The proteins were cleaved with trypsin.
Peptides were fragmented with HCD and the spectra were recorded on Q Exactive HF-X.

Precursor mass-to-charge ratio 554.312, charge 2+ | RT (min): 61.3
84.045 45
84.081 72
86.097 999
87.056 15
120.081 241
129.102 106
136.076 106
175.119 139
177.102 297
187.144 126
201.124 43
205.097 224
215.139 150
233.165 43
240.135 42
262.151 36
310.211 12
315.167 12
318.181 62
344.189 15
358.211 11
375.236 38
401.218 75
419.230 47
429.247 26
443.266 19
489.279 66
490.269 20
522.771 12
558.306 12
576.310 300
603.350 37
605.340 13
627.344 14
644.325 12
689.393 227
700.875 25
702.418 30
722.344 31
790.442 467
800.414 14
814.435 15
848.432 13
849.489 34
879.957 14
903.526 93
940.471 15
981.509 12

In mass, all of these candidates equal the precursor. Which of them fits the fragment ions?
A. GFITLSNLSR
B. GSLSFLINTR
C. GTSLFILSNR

Pick A, GFITLSNLSR.

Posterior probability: 99%
Fragment annotation: 86.097 = immonium L/I, 87.056 = immonium N, 120.081 = immonium F, 175.119 = y1, 177.102 = a2, 187.144 = internal IT-CO, 201.124 = internal LS, 205.097 = b2, 215.139 = internal IT, 262.151 = y2, 315.167 = internal LSN, 318.181 = b3, 358.211 = y3-NH3, 375.236 = y3, 401.218 = b4-H2O, 419.230 = b4, 443.266 = y8-H2O(2+), 489.279 = y4, 576.310 = y5, 689.393 = y6, 790.442 = y7, 903.526 = y8